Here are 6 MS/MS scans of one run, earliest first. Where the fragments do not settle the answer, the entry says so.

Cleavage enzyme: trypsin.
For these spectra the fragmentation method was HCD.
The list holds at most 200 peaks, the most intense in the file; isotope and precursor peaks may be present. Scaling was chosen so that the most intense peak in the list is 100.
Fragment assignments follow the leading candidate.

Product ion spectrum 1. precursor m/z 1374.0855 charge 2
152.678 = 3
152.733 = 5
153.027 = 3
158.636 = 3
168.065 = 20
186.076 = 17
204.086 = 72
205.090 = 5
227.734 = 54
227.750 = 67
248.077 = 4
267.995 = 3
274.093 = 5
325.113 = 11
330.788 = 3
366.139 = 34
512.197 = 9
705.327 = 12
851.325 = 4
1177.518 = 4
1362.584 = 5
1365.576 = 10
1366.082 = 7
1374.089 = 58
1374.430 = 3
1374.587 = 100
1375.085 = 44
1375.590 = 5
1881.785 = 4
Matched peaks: 705.327 (y8); 1177.518 (y12); 1362.584 (y14); 1365.576 (p-NH3 2+); 1366.082 (p-NH3 2+ iso1); 1374.089 (p 2+); 1374.587 (p 2+ iso1); 1375.085 (p 2+ iso2); 1375.590 (p 2+ iso3); 1881.785 (y18)
Possible identities: {"QSSYGQQSYNNQGQQNTESSGGQGGR": "60%", "something else": "40%"}

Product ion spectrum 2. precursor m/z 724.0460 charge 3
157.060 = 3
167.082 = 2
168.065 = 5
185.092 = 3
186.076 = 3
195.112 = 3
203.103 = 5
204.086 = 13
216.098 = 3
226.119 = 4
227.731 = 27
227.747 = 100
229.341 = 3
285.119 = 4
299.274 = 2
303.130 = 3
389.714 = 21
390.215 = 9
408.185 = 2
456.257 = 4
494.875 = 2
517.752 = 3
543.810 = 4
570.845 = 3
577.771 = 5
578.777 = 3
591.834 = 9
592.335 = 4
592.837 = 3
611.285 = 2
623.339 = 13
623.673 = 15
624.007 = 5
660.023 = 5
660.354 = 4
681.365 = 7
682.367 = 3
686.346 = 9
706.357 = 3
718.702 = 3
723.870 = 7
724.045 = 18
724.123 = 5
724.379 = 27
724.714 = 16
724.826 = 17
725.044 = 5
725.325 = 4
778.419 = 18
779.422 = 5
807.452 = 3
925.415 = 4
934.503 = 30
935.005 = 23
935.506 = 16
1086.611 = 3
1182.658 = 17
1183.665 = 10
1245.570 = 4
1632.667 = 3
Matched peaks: 157.060 (b2-H2O); 285.119 (b3-H2O); 303.130 (b3); 389.714 (y7 2+); 390.215 (y7 2+ iso1); 456.257 (y4); 591.834 (y11 2+); 592.335 (y11 2+ iso1); 592.837 (y11 2+ iso2); 623.339 (y18 3+); 623.673 (y18 3+ iso1); 624.007 (y18 3+ iso2); 681.365 (y6); 682.367 (y6 iso1); 724.045 (p 3+); 724.379 (p 3+ iso1); 724.714 (p 3+ iso2); 725.044 (p 3+ iso3); 778.419 (y7); 779.422 (y7 iso1); 934.503 (y18 2+); 935.005 (y18 2+ iso1); 935.506 (y18 2+ iso2); 1182.658 (y11); 1183.665 (y11 iso1)
Possible identities: {"SSQPGTSQSKPPPLPPQPPSR": "90%"}
Precursor mass error: -0.8 ppm

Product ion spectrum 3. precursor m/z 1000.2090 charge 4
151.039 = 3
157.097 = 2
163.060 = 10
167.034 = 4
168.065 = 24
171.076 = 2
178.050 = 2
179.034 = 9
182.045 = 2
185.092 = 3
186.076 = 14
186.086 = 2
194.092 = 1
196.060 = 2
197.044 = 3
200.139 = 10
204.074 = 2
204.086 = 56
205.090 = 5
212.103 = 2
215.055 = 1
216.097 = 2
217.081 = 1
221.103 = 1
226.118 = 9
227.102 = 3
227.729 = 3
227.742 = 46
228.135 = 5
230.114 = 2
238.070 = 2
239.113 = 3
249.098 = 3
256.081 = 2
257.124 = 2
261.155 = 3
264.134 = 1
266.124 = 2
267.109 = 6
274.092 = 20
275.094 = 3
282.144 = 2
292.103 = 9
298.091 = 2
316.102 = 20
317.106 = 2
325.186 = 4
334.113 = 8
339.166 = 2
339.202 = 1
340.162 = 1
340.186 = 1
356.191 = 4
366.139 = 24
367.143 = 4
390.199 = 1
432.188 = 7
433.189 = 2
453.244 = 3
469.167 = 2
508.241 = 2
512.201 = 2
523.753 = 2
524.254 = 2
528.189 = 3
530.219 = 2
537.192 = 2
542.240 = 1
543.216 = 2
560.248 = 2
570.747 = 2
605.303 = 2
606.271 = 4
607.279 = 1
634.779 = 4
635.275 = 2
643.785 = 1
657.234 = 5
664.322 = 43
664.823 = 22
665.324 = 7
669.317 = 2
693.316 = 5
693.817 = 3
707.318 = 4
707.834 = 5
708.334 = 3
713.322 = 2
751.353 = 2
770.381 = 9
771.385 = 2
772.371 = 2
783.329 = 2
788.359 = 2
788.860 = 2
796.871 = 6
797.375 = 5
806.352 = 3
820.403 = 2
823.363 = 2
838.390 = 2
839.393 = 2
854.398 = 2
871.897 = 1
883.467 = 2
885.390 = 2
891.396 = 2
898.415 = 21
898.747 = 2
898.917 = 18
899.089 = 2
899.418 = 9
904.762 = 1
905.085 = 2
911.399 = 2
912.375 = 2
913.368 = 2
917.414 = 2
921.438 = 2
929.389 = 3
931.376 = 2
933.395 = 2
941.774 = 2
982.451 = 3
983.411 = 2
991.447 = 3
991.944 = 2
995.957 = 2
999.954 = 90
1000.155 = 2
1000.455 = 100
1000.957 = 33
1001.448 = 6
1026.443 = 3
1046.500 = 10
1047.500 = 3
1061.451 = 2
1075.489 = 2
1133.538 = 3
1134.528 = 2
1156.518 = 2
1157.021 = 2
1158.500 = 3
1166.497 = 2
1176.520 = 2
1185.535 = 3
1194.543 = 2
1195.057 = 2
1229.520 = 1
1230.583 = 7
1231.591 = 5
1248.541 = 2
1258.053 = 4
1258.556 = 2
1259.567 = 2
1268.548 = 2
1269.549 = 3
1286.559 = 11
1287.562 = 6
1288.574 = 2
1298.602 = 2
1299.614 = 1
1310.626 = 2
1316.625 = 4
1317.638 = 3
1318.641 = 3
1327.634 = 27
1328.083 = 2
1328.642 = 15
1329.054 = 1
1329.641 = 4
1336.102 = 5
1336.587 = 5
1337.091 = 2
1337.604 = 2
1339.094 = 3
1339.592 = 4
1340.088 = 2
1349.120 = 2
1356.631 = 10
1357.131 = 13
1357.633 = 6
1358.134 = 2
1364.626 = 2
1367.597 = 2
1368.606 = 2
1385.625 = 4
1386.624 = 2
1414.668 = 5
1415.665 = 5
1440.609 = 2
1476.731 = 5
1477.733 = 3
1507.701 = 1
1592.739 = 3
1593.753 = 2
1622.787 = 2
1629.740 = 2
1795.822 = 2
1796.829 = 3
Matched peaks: 200.139 (a2); 212.103 (internal AGT-H2O); 228.135 (b2); 230.114 (internal AGT); 261.155 (y2); 264.134 (internal SPP-H2O); 282.144 (internal SPP); 317.106 (internal DNS); 325.186 (internal PQV); 339.166 (b3-NH3); 340.186 (internal PEL); 356.191 (b3); 390.199 (y3); 453.244 (internal QPQV); 508.241 (internal PPSPE); 523.753 (y9 2+); 524.254 (y9 2+ iso1); 606.271 (y5); 607.279 (y5 iso1); 664.322 (y12 2+); 664.823 (y12 2+ iso1); 665.324 (y12 2+ iso2); 669.317 (internal PQVQTD); 707.318 (y6); 707.834 (y13 2+); 708.334 (y13 2+ iso1); 713.322 (b6); 783.329 (b7-NH3); 820.403 (y7); 912.375 (b8-NH3); 929.389 (b8); 983.411 (b9-NH3); 995.957 (p-NH3 4+); 1046.500 (y9); 1047.500 (y9 iso1); 1133.538 (y10); 1158.500 (b11); 1185.535 (y22-H2O 2+); 1194.543 (y22 2+); 1230.583 (y11); 1231.591 (y11 iso1); 1258.556 (a12); 1259.567 (a12 iso1); 1268.548 (b12-H2O); 1269.549 (b12-H2O iso1); 1286.559 (b12); 1287.562 (b12 iso1); 1288.574 (b12 iso2); 1327.634 (y12); 1328.642 (y12 iso1); 1329.641 (y12 iso2); 1356.631 (y25 2+); 1357.131 (y25 2+ iso1); 1357.633 (y25 2+ iso2); 1358.134 (y25 2+ iso3); 1414.668 (y13); 1415.665 (y13 iso1); 1592.739 (b15-H2O); 1593.753 (b15-H2O iso1)
Possible identities: {"NIQQDNSEAGTQPQVQTDGQQTSQSPPSPELTSEENK": "90%"}
Precursor mass error: +0.3 ppm

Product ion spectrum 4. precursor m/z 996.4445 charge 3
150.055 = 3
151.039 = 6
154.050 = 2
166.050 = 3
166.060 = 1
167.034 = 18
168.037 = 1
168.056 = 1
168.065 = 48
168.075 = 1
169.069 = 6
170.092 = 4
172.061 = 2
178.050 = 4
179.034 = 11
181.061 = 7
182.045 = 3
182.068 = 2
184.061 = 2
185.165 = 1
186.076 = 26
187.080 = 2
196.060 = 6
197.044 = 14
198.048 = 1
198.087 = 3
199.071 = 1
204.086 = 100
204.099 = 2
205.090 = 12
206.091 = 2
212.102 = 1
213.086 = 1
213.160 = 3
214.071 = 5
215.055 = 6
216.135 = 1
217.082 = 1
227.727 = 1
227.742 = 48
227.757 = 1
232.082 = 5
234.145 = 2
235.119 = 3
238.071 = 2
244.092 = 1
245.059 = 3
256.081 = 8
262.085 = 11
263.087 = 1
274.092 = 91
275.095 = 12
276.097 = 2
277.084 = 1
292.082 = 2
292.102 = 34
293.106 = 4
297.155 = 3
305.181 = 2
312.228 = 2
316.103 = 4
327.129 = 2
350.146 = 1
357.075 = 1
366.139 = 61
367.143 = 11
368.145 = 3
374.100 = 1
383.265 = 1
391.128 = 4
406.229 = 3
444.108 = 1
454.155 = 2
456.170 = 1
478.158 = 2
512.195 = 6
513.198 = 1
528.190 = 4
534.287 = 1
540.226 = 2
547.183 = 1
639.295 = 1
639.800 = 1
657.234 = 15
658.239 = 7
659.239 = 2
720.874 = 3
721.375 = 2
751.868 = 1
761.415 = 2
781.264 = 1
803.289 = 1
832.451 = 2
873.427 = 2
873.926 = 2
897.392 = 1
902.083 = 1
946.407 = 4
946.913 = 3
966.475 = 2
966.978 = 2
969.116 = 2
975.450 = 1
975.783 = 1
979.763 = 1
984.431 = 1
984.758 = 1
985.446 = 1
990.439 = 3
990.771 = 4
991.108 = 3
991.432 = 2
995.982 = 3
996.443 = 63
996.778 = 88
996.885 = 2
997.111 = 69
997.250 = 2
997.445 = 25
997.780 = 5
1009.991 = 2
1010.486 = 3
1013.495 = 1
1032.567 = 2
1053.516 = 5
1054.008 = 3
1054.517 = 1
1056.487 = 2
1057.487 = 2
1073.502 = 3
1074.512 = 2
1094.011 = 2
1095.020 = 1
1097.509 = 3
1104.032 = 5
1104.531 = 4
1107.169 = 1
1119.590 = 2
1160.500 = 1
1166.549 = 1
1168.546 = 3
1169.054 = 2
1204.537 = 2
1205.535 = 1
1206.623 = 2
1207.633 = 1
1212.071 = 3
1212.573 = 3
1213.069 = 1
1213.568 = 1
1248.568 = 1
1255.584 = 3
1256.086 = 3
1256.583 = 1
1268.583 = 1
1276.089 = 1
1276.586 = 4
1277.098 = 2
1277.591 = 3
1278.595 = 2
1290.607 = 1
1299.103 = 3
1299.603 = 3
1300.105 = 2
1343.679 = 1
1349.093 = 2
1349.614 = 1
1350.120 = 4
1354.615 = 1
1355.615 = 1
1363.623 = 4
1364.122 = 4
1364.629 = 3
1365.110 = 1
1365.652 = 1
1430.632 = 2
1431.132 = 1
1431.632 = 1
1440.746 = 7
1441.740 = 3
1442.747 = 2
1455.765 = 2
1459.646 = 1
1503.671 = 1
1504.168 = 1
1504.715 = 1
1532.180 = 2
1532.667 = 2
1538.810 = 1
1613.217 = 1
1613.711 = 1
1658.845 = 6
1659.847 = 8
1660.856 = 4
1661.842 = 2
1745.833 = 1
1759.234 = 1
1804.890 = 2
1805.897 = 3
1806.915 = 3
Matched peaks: 198.087 (b2-CH4SO); 216.135 (y2-H2O); 234.145 (y2); 245.059 (b2-NH3); 262.085 (b2); 263.087 (b2 iso1); 305.181 (y3); 327.129 (b3-CH4SO); 374.100 (b3-NH3); 391.128 (b3); 406.229 (y4); 478.158 (b4); 534.287 (y5); 547.183 (b5-H2O); 720.874 (y14 2+); 721.375 (y14 2+ iso1); 761.415 (y7); 781.264 (b7); 832.451 (y8); 873.427 (y17 2+); 873.926 (y17 2+ iso1); 966.475 (y19 2+); 966.978 (y19 2+ iso1); 990.439 (p-H2O 3+); 990.771 (p-H2O 3+ iso1); 991.108 (p-H2O 3+ iso2); 996.443 (p 3+); 996.778 (p 3+ iso1); 997.111 (p 3+ iso2); 997.445 (p 3+ iso3); 1009.991 (y20 2+); 1010.486 (y20 2+ iso1); 1032.567 (y10); 1053.516 (y21 2+); 1104.032 (y22 2+); 1104.531 (y22 2+ iso1); 1119.590 (y11); 1168.546 (y23 2+); 1169.054 (y23 2+ iso1); 1206.623 (y12); 1207.633 (y12 iso1); 1212.071 (y24 2+); 1212.573 (y24 2+ iso1); 1213.069 (y24 2+ iso2); 1213.568 (y24 2+ iso3); 1255.584 (y25 2+); 1256.086 (y25 2+ iso1); 1256.583 (y25 2+ iso2); 1299.103 (y26 2+); 1299.603 (y26 2+ iso1); 1300.105 (y26 2+ iso2); 1343.679 (y13); 1354.615 (y27-H2O 2+); 1363.623 (y27 2+); 1364.122 (y27 2+ iso1); 1364.629 (y27 2+ iso2); 1440.746 (y14); 1441.740 (y14 iso1); 1442.747 (y14 iso2); 1745.833 (y17)
Possible identities: {"NM[Oxidation]ESSSETSSSVSSMPHSSSIANLQTASK": "90%"}
Precursor mass error: -0.5 ppm

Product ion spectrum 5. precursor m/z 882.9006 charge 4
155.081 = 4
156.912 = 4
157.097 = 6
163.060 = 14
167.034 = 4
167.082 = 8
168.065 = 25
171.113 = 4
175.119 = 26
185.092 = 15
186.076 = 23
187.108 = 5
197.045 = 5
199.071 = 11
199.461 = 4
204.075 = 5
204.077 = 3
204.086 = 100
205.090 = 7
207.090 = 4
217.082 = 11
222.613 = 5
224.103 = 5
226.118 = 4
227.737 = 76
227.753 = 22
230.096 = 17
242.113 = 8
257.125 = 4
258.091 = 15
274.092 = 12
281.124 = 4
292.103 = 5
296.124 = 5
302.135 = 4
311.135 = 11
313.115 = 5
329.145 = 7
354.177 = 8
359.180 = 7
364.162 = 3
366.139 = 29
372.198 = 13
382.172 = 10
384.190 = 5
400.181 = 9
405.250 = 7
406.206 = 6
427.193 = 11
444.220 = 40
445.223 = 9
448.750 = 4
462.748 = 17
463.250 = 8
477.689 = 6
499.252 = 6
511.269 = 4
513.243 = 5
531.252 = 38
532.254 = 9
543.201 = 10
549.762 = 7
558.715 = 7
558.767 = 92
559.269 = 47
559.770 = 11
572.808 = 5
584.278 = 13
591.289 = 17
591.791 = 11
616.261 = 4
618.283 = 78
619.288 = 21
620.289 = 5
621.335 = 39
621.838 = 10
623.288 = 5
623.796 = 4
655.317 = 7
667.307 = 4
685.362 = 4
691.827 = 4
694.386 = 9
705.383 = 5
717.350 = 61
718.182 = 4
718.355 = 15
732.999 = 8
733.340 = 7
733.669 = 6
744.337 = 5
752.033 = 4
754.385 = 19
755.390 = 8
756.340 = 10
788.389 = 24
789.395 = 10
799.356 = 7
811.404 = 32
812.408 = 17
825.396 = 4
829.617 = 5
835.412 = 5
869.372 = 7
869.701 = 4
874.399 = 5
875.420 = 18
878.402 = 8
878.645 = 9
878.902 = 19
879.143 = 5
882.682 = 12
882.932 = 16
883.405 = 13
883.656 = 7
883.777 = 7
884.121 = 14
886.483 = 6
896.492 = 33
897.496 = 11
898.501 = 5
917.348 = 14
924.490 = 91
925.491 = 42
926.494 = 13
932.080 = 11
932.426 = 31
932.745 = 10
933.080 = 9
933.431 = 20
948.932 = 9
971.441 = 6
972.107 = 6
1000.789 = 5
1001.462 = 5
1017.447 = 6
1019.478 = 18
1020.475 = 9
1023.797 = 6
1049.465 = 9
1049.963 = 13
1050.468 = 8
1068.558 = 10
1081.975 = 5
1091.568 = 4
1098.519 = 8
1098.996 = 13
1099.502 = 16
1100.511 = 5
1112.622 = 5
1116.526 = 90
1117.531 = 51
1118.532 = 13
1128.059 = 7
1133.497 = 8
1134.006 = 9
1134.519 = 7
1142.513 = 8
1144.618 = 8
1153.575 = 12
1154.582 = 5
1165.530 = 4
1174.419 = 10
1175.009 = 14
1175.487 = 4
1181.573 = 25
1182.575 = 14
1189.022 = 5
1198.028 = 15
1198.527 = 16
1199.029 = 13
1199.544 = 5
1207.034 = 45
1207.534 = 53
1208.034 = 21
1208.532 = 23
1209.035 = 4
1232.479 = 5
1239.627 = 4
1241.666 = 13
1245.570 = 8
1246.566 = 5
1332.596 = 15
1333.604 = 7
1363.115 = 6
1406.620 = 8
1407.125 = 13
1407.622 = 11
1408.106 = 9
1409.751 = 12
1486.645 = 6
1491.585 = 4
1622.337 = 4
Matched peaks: 155.081 (internal PG); 157.097 (internal VG); 167.082 (internal PS-H2O); 171.113 (internal AV); 175.119 (y1); 185.092 (internal PS); 187.108 (internal VS); 199.071 (internal SE-H2O); 217.082 (internal SE); 222.613 (y4 2+); 224.103 (internal PSG-H2O); 230.096 (internal PC[Carbamidomethyl]-CO); 242.113 (internal PSG); 257.125 (y5-H2O 2+); 258.091 (internal PC[Carbamidomethyl]); 302.135 (internal SDV); 329.145 (internal PSGS); 359.180 (y7 2+); 372.198 (b4); 400.181 (internal PSGSA); 406.206 (b9 2+); 427.193 (y4-NH3); 444.220 (y4); 445.223 (y4 iso1); 462.748 (b10 2+); 463.250 (b10 2+ iso1); 499.252 (internal PSGSAV); 513.243 (y5-H2O); 531.252 (y5); 532.254 (y5 iso1); 543.201 (internal PGGSED); 549.762 (y12-H2O 2+); 558.767 (y12 2+); 559.269 (y12 2+ iso1); 559.770 (y12 2+ iso2); 584.278 (b6); 591.289 (b12 2+); 591.791 (b12 2+ iso1); 618.283 (y6); 619.288 (y6 iso1); 620.289 (y6 iso2); 623.288 (y13 2+); 623.796 (y13 2+ iso1); 655.317 (b7); 717.350 (y7); 718.355 (y7 iso1); 754.385 (b8); 755.390 (b8 iso1); 788.389 (y8); 789.395 (y8 iso1); 811.404 (b9); 812.408 (b9 iso1); 875.420 (y9); 878.402 (p-H2O 4+); 878.645 (p-NH3 4+); 878.902 (p-NH3 4+ iso1); 896.492 (a10); 897.496 (a10 iso1); 898.501 (a10 iso2); 924.490 (b10); 925.491 (b10 iso1); 926.494 (b10 iso2); 1001.462 (y11-H2O); 1019.478 (y11); 1020.475 (y11 iso1); 1049.465 (b22 2+); 1049.963 (b22 2+ iso1); 1050.468 (b22 2+ iso2); 1098.519 (y12-H2O); 1098.996 (b23 2+); 1099.502 (b23 2+ iso1); 1116.526 (y12); 1117.531 (y12 iso1); 1118.532 (y12 iso2); 1133.497 (b24-H2O 2+); 1134.006 (b24-H2O 2+ iso1); 1142.513 (b24 2+); 1153.575 (a12); 1154.582 (a12 iso1); 1181.573 (b12); 1182.575 (b12 iso1); 1198.028 (b25-H2O 2+); 1198.527 (b25-H2O 2+ iso1); 1199.029 (b25-H2O 2+ iso2); 1207.034 (b25 2+); 1207.534 (b25 2+ iso1); 1208.034 (b25 2+ iso2); 1208.532 (b25 2+ iso3); 1245.570 (y13); 1246.566 (y13 iso1); 1332.596 (y14); 1333.604 (y14 iso1); 1406.620 (b30 2+); 1407.125 (b30 2+ iso1); 1407.622 (b30 2+ iso2)
Possible identities: {"SAGRPDAVGLPC[Carbamidomethyl]PGGSEDTASDVSEPSGSAVSSPGDR": "99%"}
Precursor mass error: +0.7 ppm

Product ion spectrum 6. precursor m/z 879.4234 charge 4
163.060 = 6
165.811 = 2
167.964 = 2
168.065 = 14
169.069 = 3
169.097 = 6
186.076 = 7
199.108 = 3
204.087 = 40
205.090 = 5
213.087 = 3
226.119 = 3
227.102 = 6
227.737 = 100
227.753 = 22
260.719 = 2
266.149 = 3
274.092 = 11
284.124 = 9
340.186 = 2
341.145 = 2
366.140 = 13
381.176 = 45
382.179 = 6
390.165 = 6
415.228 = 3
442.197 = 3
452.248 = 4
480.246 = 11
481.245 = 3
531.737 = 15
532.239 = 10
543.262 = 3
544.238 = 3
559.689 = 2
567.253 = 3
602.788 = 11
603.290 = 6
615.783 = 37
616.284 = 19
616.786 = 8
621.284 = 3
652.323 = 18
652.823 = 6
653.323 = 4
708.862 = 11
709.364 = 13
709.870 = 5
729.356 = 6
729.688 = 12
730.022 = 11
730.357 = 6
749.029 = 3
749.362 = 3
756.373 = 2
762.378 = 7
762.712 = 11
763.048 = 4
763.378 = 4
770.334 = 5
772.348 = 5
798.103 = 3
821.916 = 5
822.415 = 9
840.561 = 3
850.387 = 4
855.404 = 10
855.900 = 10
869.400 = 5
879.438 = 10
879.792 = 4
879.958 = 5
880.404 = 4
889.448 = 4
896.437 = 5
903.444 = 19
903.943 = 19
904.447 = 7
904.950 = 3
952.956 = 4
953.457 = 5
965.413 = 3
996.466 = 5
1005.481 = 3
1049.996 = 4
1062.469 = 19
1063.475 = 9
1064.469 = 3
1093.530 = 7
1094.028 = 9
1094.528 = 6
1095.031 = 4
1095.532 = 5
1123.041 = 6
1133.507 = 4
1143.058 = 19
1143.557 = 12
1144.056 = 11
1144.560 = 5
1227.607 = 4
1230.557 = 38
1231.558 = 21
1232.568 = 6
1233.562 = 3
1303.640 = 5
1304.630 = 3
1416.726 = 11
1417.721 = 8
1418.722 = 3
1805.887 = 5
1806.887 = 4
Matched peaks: 266.149 (internal PPA); 284.124 (internal PAD); 340.186 (internal LPE); 341.145 (internal PDQ); 381.176 (internal PPAD); 382.179 (internal PPAD iso1); 390.165 (internal PEY); 480.246 (internal PPADV); 481.245 (internal PPADV iso1); 531.737 (y10 2+); 532.239 (y10 2+ iso1); 567.253 (y11 2+); 602.788 (b12 2+); 603.290 (b12 2+ iso1); 615.783 (y12 2+); 616.284 (y12 2+ iso1); 616.786 (y12 2+ iso2); 621.284 (y6); 652.323 (b13 2+); 652.823 (b13 2+ iso1); 653.323 (b13 2+ iso2); 708.862 (b14 2+); 709.364 (b14 2+ iso1); 709.870 (b14 2+ iso2); 729.356 (b21 3+); 729.688 (b21 3+ iso1); 730.022 (b21 3+ iso2); 730.357 (b21 3+ iso3); 762.378 (b22 3+); 762.712 (b22 3+ iso1); 763.048 (b22 3+ iso2); 763.378 (b22 3+ iso3); 821.916 (b16 2+); 822.415 (b16 2+ iso1); 850.387 (y8); 855.404 (y17 2+); 855.900 (y17 2+ iso1); 903.444 (b17 2+); 903.943 (b17 2+ iso1); 904.447 (b17 2+ iso2); 904.950 (b17 2+ iso3); 965.413 (y9); 1005.481 (b10); 1062.469 (y10); 1063.475 (y10 iso1); 1064.469 (y10 iso2); 1093.530 (b21 2+); 1094.028 (b21 2+ iso1); 1094.528 (b21 2+ iso2); 1095.031 (b21 2+ iso3); 1133.507 (y11); 1143.058 (b22 2+); 1143.557 (b22 2+ iso1); 1144.056 (b22 2+ iso2); 1144.560 (b22 2+ iso3); 1230.557 (y12); 1231.558 (y12 iso1); 1232.568 (y12 iso2); 1233.562 (y12 iso3); 1303.640 (b13); 1416.726 (b14); 1417.721 (b14 iso1); 1418.722 (b14 iso2); 1805.887 (b17); 1806.887 (b17 iso1)
Possible identities: {"SLHTASPSHSAQVLPEYPPADVPAPDQTDSSGQK": "90%"}
Precursor mass error: -0.1 ppm